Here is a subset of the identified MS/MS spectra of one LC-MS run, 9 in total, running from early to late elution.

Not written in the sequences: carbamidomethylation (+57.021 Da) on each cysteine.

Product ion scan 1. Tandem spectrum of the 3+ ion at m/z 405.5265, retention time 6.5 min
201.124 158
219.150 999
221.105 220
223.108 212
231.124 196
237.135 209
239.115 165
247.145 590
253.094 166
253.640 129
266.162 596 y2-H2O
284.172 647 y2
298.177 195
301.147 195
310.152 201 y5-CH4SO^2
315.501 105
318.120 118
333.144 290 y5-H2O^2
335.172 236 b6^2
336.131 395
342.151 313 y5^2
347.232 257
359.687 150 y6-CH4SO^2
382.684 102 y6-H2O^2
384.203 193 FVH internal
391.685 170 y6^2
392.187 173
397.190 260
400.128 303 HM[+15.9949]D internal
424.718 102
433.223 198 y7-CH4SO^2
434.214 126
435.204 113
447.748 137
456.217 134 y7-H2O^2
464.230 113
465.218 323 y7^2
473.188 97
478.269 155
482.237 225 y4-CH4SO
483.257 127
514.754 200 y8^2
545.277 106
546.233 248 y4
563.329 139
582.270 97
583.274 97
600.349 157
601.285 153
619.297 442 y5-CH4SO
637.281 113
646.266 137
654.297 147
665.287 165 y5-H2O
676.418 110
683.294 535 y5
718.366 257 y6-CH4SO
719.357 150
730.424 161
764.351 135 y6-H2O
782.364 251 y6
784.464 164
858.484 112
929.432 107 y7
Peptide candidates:
* GEVFVHM[+15.9949]DHK	99%

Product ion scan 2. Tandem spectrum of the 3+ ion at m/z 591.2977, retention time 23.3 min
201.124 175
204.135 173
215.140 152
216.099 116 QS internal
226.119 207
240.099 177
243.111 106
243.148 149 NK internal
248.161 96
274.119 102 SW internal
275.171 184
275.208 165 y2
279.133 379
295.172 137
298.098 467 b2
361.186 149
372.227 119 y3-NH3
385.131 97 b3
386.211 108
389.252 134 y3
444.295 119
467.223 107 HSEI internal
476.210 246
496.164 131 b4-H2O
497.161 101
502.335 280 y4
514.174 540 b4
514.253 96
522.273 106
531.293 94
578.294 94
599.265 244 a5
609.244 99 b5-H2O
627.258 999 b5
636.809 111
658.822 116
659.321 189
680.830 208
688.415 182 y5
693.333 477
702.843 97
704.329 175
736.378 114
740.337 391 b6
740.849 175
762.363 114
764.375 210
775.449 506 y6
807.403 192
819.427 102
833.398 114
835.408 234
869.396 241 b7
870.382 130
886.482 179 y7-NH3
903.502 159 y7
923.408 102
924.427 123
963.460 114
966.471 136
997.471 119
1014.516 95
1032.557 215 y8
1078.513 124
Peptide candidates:
* CHSEIIEQSWLNKK	99%

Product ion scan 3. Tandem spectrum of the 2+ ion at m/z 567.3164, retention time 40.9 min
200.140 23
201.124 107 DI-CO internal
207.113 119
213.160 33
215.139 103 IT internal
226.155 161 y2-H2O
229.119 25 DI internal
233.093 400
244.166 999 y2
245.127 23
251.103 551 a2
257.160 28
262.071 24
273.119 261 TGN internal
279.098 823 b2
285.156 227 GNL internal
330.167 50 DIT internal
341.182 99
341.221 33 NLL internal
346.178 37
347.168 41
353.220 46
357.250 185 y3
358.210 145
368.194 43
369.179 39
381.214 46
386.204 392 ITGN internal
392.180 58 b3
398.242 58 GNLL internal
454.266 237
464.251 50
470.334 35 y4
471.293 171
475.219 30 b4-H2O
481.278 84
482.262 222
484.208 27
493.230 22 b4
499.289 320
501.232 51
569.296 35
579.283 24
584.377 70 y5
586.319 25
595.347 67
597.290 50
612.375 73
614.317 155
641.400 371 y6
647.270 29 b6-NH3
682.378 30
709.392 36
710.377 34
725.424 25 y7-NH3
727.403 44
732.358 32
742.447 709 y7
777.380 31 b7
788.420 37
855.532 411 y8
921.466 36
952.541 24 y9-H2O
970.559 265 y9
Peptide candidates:
* YDITGNLLPK	99%

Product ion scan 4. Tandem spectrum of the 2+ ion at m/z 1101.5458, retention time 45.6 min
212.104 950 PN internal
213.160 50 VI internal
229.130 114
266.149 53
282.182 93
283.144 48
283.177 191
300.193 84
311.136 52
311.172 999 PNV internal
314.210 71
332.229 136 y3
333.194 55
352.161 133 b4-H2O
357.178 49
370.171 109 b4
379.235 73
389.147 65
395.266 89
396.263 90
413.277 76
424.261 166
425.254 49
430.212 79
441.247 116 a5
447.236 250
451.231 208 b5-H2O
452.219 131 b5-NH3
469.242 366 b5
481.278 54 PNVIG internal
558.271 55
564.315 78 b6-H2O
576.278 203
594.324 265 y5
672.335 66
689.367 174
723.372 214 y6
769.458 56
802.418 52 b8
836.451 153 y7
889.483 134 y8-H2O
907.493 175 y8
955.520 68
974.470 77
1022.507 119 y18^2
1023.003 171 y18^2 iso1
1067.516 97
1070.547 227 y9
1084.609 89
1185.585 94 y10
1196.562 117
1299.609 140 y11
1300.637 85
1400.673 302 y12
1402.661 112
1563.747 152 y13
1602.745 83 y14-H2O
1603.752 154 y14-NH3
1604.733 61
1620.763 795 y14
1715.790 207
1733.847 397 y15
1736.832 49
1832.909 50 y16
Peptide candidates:
* SAPNVIGYTNDYALEFDGKK	99%

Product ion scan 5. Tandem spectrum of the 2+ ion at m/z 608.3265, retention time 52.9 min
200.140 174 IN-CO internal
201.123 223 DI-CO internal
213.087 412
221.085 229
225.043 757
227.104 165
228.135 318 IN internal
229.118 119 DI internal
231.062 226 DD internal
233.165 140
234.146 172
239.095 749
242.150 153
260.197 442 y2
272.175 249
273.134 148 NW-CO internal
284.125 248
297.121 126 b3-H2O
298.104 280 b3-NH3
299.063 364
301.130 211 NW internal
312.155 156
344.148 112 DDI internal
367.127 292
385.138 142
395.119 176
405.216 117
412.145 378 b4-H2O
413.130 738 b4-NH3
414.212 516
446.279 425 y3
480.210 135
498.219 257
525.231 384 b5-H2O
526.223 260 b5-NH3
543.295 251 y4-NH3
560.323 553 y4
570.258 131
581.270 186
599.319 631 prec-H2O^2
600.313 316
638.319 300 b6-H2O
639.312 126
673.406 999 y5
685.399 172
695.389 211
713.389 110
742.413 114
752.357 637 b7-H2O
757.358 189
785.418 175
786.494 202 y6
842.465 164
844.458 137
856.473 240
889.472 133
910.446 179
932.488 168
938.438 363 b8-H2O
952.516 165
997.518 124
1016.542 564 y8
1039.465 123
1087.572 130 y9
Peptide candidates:
* QADDIINWLK	99%

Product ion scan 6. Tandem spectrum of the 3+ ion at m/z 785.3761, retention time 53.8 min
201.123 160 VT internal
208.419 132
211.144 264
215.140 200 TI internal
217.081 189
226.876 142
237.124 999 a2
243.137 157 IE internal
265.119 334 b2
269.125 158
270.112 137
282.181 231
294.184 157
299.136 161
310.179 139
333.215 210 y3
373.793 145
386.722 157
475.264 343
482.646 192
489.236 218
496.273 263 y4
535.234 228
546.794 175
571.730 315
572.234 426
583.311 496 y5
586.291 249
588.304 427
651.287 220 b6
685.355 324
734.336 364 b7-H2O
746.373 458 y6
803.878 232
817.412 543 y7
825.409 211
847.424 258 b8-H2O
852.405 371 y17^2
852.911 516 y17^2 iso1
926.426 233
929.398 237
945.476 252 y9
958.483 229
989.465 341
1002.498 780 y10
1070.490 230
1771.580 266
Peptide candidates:
* TYTGEVTIEASAEGGAAYSYSVK	90%

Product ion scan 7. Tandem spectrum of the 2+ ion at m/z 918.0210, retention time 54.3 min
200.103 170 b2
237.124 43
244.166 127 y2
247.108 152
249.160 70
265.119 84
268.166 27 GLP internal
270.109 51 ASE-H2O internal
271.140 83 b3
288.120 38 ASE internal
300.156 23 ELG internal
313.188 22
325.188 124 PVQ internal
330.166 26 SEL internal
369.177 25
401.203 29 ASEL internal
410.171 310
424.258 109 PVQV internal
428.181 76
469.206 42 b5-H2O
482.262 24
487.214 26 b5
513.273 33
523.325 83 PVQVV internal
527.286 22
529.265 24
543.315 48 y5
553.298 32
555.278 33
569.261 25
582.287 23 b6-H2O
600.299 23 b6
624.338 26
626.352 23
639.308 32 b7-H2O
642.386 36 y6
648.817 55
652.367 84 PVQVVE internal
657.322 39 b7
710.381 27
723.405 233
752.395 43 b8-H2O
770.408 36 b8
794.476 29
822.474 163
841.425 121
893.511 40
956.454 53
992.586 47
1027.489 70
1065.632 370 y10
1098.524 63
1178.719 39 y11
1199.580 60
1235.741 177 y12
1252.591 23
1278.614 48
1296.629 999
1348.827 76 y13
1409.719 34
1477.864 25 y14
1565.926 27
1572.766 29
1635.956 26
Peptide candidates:
* AQASELGLPVQVVEAVPK	99%
Likely interfering peptide: YTYIPTAADMYSTALR, 2+, precursor 918.95. Ions: 265.119: b2; 428.181: b3; 710.381: y6; 841.425: y7; 956.454: y8; 1027.489: y9; 1098.524: y10; 1199.580: y11; 1296.629: y12; 1409.719: y13

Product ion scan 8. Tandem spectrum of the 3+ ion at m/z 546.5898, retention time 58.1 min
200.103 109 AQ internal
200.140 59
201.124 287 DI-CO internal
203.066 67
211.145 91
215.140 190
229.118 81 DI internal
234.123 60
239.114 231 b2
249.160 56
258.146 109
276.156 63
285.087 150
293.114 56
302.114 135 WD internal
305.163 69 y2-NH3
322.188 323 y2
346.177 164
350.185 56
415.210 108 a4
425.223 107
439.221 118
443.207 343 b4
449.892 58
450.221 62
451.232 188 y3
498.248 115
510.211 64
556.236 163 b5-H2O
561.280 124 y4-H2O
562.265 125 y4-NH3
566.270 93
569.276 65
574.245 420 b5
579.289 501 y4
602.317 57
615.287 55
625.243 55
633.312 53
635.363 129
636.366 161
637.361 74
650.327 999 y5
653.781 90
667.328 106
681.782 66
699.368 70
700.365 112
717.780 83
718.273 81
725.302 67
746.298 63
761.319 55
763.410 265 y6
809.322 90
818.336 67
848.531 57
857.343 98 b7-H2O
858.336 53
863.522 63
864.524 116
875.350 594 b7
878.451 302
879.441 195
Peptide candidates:
* HTGFMWDIAQEFR	99%

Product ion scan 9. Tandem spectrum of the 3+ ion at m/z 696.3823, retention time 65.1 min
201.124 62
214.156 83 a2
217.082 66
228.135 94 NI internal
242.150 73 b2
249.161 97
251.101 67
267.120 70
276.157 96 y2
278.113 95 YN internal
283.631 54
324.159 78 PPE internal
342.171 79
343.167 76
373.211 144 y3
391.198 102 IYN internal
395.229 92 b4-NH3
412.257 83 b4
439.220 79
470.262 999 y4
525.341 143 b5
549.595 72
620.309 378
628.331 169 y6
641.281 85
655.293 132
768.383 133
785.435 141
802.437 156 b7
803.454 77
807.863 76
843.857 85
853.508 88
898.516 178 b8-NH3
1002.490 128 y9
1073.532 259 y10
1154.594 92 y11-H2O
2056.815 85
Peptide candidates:
* QIAVIYNIVATCLGTPPEK	99%

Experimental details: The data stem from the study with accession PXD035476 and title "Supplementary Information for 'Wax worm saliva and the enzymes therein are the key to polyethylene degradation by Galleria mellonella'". In terms of species, the sample is from Galleria mellonella. The sample: material: saliva; time: larva; medium: beeswax. The digest was prepared with trypsin. Instrument for these spectra: Q Exactive HF.